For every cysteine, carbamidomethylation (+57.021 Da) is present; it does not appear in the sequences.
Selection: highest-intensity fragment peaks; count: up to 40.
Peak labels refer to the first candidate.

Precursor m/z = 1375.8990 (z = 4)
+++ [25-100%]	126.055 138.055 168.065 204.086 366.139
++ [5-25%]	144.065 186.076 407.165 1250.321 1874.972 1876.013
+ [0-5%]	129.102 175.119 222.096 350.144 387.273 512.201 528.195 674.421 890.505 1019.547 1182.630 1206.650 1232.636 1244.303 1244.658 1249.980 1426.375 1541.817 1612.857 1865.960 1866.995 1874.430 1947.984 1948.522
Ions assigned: no assignments
Sequence: none found
Measured neutral mass: 5499.567 Da

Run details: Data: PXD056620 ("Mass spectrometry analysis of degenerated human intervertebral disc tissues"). Organism of origin: Homo sapiens. Conditions of this sample: material: intervertebral disc; clinical group: degenerative disc disease. Protein digestion was performed with trypsin. Instrument = Q Exactive HF; fragmentation = HCD.